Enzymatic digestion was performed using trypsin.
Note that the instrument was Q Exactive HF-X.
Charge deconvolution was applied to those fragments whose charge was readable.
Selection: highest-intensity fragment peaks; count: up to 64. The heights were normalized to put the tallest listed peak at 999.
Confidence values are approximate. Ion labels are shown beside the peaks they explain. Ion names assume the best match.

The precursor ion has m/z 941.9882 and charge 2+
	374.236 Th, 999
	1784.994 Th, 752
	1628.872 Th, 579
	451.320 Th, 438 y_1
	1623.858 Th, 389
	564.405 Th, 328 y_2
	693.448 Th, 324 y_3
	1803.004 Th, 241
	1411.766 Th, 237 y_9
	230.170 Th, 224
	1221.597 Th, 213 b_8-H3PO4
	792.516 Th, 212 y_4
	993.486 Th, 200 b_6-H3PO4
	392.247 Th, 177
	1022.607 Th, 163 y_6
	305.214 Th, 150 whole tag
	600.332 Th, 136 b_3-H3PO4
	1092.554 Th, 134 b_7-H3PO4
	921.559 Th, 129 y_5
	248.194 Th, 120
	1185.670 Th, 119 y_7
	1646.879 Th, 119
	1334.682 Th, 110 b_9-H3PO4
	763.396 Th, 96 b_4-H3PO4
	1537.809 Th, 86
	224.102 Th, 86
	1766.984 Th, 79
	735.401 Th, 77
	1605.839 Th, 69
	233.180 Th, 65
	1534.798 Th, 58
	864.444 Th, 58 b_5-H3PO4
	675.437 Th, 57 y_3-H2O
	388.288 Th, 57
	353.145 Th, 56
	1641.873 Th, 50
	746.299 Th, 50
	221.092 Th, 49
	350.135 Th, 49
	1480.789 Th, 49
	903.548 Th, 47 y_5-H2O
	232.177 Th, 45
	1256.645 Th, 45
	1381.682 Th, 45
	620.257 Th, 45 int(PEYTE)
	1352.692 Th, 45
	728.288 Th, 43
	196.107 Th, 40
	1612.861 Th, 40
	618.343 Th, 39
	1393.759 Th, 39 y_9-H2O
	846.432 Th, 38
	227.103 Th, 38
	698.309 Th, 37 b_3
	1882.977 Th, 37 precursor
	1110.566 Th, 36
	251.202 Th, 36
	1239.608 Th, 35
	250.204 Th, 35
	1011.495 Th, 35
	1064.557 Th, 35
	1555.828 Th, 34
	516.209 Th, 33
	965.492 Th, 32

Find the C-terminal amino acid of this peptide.
Lysine, written K.

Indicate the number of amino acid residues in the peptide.
10 residues.

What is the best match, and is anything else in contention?
* (+304.21)-S(+79.97)PEYTEVELK(+304.21)	0.99

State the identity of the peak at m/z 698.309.
Ion: b_3. m/z: 698.309. Corresponds to the first 3 residues (SPE), charge 1+.

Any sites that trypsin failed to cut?
There are none.